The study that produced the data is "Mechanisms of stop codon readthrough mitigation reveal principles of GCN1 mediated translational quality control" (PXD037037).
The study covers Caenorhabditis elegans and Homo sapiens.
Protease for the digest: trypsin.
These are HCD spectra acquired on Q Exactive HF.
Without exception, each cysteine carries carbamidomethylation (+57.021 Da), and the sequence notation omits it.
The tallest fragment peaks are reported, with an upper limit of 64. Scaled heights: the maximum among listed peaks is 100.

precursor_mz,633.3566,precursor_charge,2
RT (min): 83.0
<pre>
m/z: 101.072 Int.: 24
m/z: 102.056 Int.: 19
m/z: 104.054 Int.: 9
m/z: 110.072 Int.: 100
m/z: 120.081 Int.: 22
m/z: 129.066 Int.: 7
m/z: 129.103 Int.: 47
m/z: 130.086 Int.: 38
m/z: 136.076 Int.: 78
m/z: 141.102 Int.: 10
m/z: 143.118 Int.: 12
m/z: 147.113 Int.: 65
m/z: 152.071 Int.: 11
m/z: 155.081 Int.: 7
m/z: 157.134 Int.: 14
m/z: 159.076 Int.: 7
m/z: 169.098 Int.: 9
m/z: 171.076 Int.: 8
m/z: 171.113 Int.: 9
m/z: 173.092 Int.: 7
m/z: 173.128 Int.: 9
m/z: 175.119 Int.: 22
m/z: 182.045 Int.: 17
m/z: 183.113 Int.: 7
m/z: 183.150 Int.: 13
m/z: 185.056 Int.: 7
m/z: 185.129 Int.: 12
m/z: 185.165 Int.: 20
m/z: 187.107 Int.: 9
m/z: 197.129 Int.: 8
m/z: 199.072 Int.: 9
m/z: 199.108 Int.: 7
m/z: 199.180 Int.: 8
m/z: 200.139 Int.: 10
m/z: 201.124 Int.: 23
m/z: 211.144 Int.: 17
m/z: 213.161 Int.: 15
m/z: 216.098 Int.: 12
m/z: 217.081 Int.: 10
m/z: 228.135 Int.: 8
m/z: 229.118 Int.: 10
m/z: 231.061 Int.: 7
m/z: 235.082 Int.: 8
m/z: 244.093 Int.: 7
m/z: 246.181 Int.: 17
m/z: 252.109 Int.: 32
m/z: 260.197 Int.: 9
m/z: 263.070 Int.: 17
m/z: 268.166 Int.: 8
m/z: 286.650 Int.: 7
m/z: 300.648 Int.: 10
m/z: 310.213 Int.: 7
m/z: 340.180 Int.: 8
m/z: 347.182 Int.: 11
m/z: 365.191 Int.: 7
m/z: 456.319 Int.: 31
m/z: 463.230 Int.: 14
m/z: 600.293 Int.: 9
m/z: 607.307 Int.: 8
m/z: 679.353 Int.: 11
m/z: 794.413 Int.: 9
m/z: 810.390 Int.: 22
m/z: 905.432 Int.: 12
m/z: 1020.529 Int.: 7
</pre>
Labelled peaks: 147.113 y1 +K; 246.181 y2 +V; 456.319 y4 +PL; 252.109 b2 +HN; 365.191 b3 +L; 679.353 b6 +NTV; 340.180 b6²⁺; 810.390 b7 +M; 1020.529 b9 +PL; 129.103 y1-H2O; 130.086 y1-NH3; 235.082 b2-NH3; 347.182 b3-H2O; 310.213 int(PLV); 104.054 immonium M; 110.072 immonium H
Leading candidate: HNLNTVMPLVK [0.99]
Monoisotopic mass: 1264.6962 Da
Precursor error: +1.9 ppm
Order taken from the database: H1-N2, N4-V6, P8-L9